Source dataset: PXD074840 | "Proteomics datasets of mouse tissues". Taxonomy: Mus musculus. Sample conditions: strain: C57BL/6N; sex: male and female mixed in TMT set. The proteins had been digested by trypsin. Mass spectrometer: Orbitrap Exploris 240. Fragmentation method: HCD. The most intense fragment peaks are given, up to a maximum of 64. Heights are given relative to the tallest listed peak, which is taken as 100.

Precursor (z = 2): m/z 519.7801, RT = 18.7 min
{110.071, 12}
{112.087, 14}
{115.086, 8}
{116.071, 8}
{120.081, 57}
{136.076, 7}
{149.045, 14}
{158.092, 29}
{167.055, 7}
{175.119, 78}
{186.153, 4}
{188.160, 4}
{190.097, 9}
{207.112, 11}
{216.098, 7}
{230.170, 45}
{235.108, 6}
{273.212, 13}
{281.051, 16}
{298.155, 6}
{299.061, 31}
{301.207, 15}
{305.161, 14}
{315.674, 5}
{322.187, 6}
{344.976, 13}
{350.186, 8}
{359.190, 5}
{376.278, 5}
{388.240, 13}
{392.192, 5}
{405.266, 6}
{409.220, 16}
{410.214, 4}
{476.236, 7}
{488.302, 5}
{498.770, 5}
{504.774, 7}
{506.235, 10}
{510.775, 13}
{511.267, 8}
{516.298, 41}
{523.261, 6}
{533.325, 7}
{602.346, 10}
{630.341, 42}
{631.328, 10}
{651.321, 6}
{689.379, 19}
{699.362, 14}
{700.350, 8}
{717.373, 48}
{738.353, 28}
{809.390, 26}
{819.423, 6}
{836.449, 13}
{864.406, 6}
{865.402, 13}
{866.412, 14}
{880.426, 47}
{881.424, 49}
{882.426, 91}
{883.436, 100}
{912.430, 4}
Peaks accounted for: 175.119 = y(1) +R, 322.187 = y(2) +F, 409.220 = y(3) +S, 523.261 = y(4) +N, 651.321 = y(5) +Q, 738.353 = y(6) +S, 301.207 = b(1) +(tmt)-A, 388.240 = b(2) +S, 516.298 = b(3) +Q, 630.341 = b(4) +N, 717.373 = b(5) +S, 158.092 = y(1)-NH3, 305.161 = y(2)-NH3, 392.192 = y(3)-NH3, 506.235 = y(4)-NH3, 699.362 = b(5)-H2O, 700.350 = b(5)-NH3, 273.212 = a(1), 488.302 = a(3), 602.346 = a(4), 689.379 = a(5), 510.775 = p-H2O²⁺, 511.267 = p-NH3²⁺, 207.112 = internal-SF-CO, 216.098 = internal-SQ, 235.108 = internal-SF, 112.087 = imm R-NH3, 120.081 = imm F, 230.170 = whole tag
Leading candidate: (tmt)-ASQNSFR (almost certain, 99%)
PTMs: a TMT 6/10/11-plex tag on the N-terminus | Formula: C41[13C]4H72N13[15N]O14 | Error: -0.0 ppm | Matched intensity: 50% | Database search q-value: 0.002 | Species: Mus musculus | Precursor neutral mass: 1037.546 Da | Specificity: one end was not made by the enzyme | Residues whose order the peaks leave open: none